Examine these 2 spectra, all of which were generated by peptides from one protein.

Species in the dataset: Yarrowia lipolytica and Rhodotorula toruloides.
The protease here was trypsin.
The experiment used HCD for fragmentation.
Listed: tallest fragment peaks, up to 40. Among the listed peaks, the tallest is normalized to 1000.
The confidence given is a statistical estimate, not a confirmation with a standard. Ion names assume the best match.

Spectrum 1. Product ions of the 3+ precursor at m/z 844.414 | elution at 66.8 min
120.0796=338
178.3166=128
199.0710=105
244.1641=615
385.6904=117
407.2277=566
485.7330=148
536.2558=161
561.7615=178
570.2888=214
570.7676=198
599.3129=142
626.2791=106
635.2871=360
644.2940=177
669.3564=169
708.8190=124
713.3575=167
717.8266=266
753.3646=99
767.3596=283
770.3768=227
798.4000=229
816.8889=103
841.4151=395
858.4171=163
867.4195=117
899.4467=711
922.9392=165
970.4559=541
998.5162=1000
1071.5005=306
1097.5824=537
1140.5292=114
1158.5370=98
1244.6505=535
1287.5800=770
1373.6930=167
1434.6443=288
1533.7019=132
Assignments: 244.1641 -> y2 +PK, 407.2277 -> y3 +Y, 570.2888 -> y4 +Y, 669.3564 -> y5 +V, 798.4000 -> y6 +E, 899.4467 -> y7 +T, 998.5162 -> y8 +V, 1097.5824 -> y9 +V, 1244.6505 -> y10 +F, 1373.6930 -> y11 +E, 599.3129 -> b5, 713.3575 -> b6 +N, 770.3768 -> b7 +G, 385.6904 -> b7^2, 841.4151 -> b8 +A, 970.4559 -> b9 +E, 485.7330 -> b9^2, 1071.5005 -> b10 +T, 536.2558 -> b10^2, 1158.5370 -> b11 +S, 1287.5800 -> b12 +E, 644.2940 -> b12^2, 1434.6443 -> b13 +F, 717.8266 -> b13^2, 1533.7019 -> b14 +V, 767.3596 -> b14^2, 816.8889 -> b15^2 +V, 867.4195 -> b16^2 +T, 1140.5292 -> b11-18, 570.7676 -> b11-18^2, 635.2871 -> b12-18^2, 708.8190 -> b13-18^2, 858.4171 -> b16-18^2, 922.9392 -> b17-18^2, 120.0796 -> imm F
Matches:
1. REELANGAETSEFVVTEVYYPK | 99%

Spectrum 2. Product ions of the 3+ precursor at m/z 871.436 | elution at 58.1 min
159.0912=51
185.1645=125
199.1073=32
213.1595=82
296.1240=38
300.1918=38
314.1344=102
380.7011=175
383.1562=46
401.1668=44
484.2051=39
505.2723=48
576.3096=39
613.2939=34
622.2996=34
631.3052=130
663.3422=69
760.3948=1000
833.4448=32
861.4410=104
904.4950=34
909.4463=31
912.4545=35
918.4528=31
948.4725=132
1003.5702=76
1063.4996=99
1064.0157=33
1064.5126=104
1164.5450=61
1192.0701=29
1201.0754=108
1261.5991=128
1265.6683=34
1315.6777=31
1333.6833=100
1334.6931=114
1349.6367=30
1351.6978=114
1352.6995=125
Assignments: 505.2723 -> y5, 576.3096 -> y6 +A, 663.3422 -> y7 +S, 760.3948 -> y8 +P, 380.7011 -> y8^2, 861.4410 -> y9 +T, 948.4725 -> y10 +S, 1063.4996 -> y11 +D, 1164.5450 -> y12 +T, 1261.5991 -> y13 +P, 631.3052 -> y13^2, 1064.0157 -> y22^2, 213.1595 -> b2 +IV, 300.1918 -> b3 +S, 904.4950 -> b8, 1003.5702 -> b9 +V, 1351.6978 -> b13, 622.2996 -> y13-18^2, 1192.0701 -> y24-17^2, 1333.6833 -> b13-18, 185.1645 -> a2, 199.1073 -> internal PT, 296.1240 -> internal PTD-18, 314.1344 -> internal PTD, 401.1668 -> internal SPTD, 159.0912 -> imm W, 1334.6931 -> b13-18+i, 1352.6995 -> b13+i
Matches:
1. IVSWPIHAVSSSSPTDSTPSASAATR | 99%

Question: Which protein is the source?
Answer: Putative cystathionine gamma-synthase (FGENESH: predicted gene_16.105, A0A0K3CQE2, Rhodotorula toruloides).

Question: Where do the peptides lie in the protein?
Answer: IVSWPIHAVSSSSPTDSTPSASAATR (109-134), REELANGAETSEFVVTEVYYPK (629-650).

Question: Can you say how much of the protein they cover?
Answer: Of 774 residues, they cover 48 (6%).